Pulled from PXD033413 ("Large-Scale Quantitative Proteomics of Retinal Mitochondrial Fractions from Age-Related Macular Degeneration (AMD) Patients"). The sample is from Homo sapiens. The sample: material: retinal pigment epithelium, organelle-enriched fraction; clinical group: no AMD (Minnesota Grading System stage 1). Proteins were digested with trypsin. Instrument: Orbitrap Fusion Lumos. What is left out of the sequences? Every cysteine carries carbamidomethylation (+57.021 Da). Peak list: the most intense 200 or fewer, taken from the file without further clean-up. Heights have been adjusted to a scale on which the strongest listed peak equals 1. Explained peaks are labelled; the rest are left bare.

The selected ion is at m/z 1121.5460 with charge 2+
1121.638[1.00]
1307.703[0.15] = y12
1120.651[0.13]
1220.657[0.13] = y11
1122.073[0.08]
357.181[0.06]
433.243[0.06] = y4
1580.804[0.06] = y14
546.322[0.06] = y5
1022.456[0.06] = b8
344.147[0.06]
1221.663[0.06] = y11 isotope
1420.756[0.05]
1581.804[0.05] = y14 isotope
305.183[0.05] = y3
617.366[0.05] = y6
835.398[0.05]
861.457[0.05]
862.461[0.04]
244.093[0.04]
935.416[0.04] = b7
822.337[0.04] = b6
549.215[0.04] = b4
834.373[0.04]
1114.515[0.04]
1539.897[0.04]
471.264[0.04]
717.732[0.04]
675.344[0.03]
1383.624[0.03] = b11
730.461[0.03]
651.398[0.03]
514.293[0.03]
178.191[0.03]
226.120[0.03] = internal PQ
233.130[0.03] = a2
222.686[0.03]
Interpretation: YPQCLCLSPTYELALQTGK (confidence 0.99)
Mods: only the fixed ones; Calculated monoisotopic mass: 2241.0810 Da; Error: -1.6 ppm